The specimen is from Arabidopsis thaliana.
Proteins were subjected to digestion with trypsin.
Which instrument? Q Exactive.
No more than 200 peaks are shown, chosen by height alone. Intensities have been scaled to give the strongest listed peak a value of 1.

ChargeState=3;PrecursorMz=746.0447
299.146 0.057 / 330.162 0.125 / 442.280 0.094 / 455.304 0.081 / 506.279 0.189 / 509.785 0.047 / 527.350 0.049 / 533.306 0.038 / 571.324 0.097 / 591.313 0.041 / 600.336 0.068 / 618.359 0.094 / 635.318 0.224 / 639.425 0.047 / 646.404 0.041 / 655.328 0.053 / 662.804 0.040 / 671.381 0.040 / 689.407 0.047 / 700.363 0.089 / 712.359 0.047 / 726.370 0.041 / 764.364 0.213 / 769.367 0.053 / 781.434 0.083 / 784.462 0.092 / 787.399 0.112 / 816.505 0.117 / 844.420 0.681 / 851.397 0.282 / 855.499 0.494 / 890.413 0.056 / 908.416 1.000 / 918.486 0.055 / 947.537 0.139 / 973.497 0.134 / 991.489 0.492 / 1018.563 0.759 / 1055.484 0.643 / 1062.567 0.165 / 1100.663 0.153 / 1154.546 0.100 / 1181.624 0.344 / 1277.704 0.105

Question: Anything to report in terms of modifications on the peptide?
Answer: Yes, this peptide carries oxidation on M18.

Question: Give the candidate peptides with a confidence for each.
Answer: SELAKALAAYYFGSEEAM(ox)IR
Est. probability: 0.90

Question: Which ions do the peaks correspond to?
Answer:
b3: 330.162
y4-CH4SO: 442.280
y4: 506.279
b10²⁺: 509.785
y5-CH4SO: 571.324
b11²⁺: 591.313
b6: 600.336
y5: 635.318
y6-CH4SO: 700.363
y6: 764.364
b8: 784.462
y7-CH4SO: 787.399
y8-CH4SO: 844.420
y7: 851.397
b9: 855.499
y8-H2O: 890.413
y8: 908.416
y9-CH4SO: 991.489
b10: 1018.563
y9: 1055.484
y10-CH4SO: 1154.546
b11: 1181.624